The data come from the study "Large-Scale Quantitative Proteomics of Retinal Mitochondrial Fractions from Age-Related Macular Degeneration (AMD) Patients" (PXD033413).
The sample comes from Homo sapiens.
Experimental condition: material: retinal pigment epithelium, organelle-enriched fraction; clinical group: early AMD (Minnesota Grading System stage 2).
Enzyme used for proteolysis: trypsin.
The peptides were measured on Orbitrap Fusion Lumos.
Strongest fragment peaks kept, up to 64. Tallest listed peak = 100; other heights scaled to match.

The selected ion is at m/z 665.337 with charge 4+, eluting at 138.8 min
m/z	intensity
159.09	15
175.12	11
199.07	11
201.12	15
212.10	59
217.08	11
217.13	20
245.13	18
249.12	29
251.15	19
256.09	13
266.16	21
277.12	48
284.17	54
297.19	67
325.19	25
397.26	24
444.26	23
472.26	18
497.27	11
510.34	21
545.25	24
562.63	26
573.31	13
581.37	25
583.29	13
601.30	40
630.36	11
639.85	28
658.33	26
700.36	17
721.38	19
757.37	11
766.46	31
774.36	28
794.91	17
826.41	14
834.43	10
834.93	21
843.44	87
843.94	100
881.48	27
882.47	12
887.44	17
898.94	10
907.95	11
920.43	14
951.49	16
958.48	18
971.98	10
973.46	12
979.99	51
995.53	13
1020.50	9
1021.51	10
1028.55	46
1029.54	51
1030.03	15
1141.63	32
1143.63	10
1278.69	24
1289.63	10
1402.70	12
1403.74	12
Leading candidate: GPGLFEVGSEPFYHLFDGQALLHK 0.95
Modifications: none
Monoisotopic mass: 2657.3278 Da
Share of listed intensity explained: 76%
Cleavages seen: 19 of 23
Protein's organism: Homo sapiens
Termini: one end was not made by the enzyme
Order not fixed by the main ion series: G1-G3, G18-Q19, H23-K24
Interpreted peaks:
  843.94 y14^2 isotope
  843.44 y14^2
  297.19 a4
  212.10 b3
  284.17 y2
  979.99 y17^2
  277.12 internal FE
  1028.55 y9
  601.30 b6
  1141.63 y10
  766.46 y7
  249.12 internal FE-28
  639.85 y11^2
  881.48 y8
  658.33 internal PFYHL
  562.63 y14^3
  581.37 y5
  325.19 b4
  545.25 internal PFYH
  397.26 y3
  1278.69 y11
  444.26 a5
  510.34 y4
  834.93 y14-17^2
  266.16 y2-18
  217.13 internal PF-28
  251.15 internal HL
  721.38 y12^2
  472.26 b5
  245.13 internal PF
  700.36 b7
  794.91 y13^2
  951.49 y16^2
  826.41 b9-18
  973.46 b10
  199.07 internal SE-18
  217.08 internal SE
  907.95 y15^2
  834.43 y14-18^2